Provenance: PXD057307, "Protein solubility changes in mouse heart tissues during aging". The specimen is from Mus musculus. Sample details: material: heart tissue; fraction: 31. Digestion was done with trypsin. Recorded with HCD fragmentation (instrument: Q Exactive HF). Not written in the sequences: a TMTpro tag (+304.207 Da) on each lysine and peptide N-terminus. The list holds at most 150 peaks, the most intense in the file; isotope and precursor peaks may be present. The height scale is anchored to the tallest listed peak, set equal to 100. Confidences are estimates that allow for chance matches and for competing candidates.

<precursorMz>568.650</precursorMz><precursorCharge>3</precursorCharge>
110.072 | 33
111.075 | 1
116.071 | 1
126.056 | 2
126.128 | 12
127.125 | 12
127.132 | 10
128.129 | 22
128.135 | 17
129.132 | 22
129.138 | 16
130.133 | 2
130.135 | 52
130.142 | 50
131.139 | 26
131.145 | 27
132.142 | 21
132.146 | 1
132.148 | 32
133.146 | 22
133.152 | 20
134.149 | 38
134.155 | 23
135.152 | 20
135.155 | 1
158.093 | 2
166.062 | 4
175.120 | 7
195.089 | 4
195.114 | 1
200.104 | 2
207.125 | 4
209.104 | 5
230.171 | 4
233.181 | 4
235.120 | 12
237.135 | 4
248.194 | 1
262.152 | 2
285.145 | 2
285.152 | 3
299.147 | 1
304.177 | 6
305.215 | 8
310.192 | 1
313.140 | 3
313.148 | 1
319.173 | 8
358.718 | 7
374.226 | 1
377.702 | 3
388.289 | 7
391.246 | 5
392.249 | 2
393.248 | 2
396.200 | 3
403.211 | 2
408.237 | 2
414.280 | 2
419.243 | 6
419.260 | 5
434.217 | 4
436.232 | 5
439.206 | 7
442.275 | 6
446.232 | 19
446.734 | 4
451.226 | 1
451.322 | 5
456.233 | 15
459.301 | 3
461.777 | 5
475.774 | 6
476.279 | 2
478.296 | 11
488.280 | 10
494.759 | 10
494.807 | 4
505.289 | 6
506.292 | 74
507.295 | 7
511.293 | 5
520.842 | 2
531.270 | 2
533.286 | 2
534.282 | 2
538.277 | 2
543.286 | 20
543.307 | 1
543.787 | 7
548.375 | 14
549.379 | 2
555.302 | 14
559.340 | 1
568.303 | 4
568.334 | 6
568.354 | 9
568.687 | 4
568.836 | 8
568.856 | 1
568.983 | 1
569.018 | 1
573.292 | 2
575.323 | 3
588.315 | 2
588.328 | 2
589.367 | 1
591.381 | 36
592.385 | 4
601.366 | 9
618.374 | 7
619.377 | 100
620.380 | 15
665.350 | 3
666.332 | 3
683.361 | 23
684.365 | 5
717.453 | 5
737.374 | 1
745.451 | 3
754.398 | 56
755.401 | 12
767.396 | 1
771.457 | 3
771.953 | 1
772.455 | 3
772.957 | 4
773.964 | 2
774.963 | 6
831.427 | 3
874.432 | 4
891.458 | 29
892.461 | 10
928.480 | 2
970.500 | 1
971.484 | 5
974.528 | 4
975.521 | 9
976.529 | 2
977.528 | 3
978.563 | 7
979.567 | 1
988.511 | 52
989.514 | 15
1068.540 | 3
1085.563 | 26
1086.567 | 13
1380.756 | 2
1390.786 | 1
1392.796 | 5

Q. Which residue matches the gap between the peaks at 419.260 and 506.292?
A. The step is 87.032; serine (S) has residue mass 87.032 and matches it.

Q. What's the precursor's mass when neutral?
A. (m/z − 1.00728) × 3 = 1702.928 Da.

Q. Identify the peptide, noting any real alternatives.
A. GGSLPPHAQVHGSR (confident, 99%)

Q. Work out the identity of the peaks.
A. imm H (110.072), imm H 13C (111.075), reporter (126.128), reporter (127.125), reporter (127.132), reporter (128.129), reporter (128.135), reporter (129.132), reporter (129.138), reporter (130.133), reporter (130.135), reporter (130.142), reporter (131.139), reporter (131.145), reporter (132.142), reporter (132.146), reporter (132.148), reporter (133.146), reporter (133.152), reporter (134.149), reporter (134.155), reporter (135.152), reporter (135.155), y1-NH3+ (158.093), y1+ (175.120), int HG (195.089), int PP (195.114), int AQ (200.104), int PH-CO (207.125), int HA (209.104), int PH (235.120), int VH (237.135), y2+ (262.152), whole tag (305.215), y3+ (319.173), y7++ (377.702), int PPHA (403.211), b2+ (419.260), int PHAQ (434.217), int HAQV (436.232), y4-NH3+ (439.206), y8++ (446.232), y8++ 13C (446.734), y4+ (456.233), b7++ (475.774), b7++ 13C (476.279), a3+ (478.296), b3-H2O+ (488.280), y9++ (494.759), b3+ (506.292), b3+ 13C (507.295), b8++ (511.293), int PPHAQ (531.270), int PHAQV (533.286), y10-H2O++ (534.282), y5-NH3+ (538.277), y10++ (543.286), y10++ 13C (543.787), y5+ (555.302), b9++ (575.323), a4+ (591.381), a4+ 13C (592.385), b4-H2O+ (601.366), b4+ (619.377), b4+ 13C (620.380), y6-H2O+ (665.350), y6-NH3+ (666.332), y6+ (683.361), y6+ 13C (684.365), y7-NH3+ (737.374), y7+ (754.398), y7+ 13C (755.401), y8-NH3+ (874.432), y8+ (891.458), y8+ 13C (892.461), y9-H2O+ (970.500), y9-NH3+ (971.484), y9+ (988.511), y9+ 13C (989.514), y10-NH3+ (1068.540), y10+ (1085.563), y10+ 13C (1086.567)

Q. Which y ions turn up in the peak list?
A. y1, y2, y3, y4, y5, y6, y7, y8, y9 and y10.

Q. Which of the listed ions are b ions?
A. b2, b3, b4, b7, b8 and b9.

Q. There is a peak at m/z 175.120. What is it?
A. m/z 175.120 corresponds to y1+, i.e. the last residue (R), charge 1+.

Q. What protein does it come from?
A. Basement membrane-specific heparan sulfate proteoglycan core protein (Hspg2, E9PZ16), residues 2087 to 2100.